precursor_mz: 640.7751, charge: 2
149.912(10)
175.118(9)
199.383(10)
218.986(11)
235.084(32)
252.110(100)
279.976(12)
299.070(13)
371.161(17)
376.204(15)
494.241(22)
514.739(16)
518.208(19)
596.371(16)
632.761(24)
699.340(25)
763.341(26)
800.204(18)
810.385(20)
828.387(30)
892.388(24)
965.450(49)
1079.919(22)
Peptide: NHHEGPDATM(+15.99)R
How sure: very high
Mods: oxidation on M10
Molecular formula: C50H77N19O19S
Theoretical neutral mass: 1279.5364 Da
Error: -0.6 ppm
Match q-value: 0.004
Residues whose order the peaks leave open: N1-H2, G5-D7, A8-M10
Fragment matches:
m/z 175.118: y(1)
m/z 235.084: b(2)-NH3
m/z 252.110: b(2)
m/z 371.161: b(3)-H2O
m/z 494.241: y(4)
m/z 518.208: b(4)
m/z 699.340: y(7)-CH4SO
m/z 763.341: y(7)
m/z 828.387: y(8)-CH4SO
m/z 892.388: y(8)
m/z 965.450: y(9)-CH4SO

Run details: Material from Arabidopsis thaliana was analysed. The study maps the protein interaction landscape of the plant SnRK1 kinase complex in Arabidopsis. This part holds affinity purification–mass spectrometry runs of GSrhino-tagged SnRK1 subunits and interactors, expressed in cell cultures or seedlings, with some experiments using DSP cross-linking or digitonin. Proteins were cut into peptides with trypsin.